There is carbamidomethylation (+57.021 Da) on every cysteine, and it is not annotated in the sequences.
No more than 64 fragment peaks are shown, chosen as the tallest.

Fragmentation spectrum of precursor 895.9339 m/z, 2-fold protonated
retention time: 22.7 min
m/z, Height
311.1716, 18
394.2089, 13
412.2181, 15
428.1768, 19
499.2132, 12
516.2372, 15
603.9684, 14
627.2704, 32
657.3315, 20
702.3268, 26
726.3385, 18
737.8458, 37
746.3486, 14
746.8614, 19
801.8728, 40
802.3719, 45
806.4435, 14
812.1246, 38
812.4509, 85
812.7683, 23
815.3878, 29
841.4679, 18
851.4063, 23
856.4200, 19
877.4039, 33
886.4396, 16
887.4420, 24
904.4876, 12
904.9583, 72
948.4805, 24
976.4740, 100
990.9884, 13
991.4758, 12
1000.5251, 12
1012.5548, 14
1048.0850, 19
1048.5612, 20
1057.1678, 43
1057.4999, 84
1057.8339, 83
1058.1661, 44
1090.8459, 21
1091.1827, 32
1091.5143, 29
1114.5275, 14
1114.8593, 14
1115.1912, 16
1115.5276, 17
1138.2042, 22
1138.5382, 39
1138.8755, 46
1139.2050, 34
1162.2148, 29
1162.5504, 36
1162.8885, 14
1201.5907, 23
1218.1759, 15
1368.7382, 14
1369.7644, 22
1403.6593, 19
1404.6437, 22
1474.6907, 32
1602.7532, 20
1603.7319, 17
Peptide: LEDSEFRVPQSDAQVA, 80%
Observed mass: 1789.853 Da
Fragment matches: 815.3878: y8; 877.4039: b7; 976.4740: b8; 1201.5907: b10; 1403.6593: b12; 702.3268: b12 2+; 1474.6907: b13; 737.8458: b13 2+; 1602.7532: b14; 801.8728: b14 2+; 851.4063: b15 2+; 948.4805: a8; 412.2181: VPQS internal; 428.1768: PQSD internal; 499.2132: PQSDA internal; 627.2704: PQSDAQ internal; 802.3719: b14 2+ isotope

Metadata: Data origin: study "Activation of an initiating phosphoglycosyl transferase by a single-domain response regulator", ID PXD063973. The sample was prepared from Myxococcus xanthus DK 1622. Sample conditions: strain: DK1622 background; material: cells. Enzyme: trypsin. Spectra from Orbitrap Exploris 480, fragmentation method HCD.